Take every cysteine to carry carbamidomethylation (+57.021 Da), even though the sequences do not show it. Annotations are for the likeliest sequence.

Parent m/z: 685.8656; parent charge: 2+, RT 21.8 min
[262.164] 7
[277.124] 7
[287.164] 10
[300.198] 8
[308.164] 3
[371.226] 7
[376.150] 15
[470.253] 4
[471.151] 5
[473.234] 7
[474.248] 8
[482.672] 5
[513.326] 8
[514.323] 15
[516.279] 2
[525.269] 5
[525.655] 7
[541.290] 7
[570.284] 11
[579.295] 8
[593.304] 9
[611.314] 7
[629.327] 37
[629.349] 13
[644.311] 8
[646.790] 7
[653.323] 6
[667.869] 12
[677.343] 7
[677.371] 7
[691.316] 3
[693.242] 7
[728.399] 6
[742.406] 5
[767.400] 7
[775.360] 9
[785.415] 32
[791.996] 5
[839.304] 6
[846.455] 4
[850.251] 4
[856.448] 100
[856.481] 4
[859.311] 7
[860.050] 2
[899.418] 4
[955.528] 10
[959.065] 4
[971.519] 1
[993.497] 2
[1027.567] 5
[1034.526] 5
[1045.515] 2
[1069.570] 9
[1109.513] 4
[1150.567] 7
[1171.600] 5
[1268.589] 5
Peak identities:
629.327,y5
728.399,y6 +V
785.415,y7 +G
856.448,y8 +A
955.528,y9 +V
1069.570,y10 +N
742.406,b8
611.314,y5-18
767.400,y7-18
677.343,prec-17^2
First choice: LSTNVAGVPLDER
Confidence in the match: 99%
Close rivals: none in contention
Modifications: none; Elemental formula: C58H99N17O21; Matched intensity: 42%; Bond coverage: 6 of 12; Neutral mass: 1369.717 Da

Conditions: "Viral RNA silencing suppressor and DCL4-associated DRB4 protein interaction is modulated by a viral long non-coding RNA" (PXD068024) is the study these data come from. Sample source (organism): Nicotiana benthamiana. Experimental condition: material: leaf; treatment: TurboID-EYFP-p14 (bait); extract: streptavidin enrichment of biotinylated proteins; dose: 200 µM biotin; time: 40 h post-infiltration plus 6 h biotin; method: timsTOF Pro 2, DDA. Digestion protease: trypsin.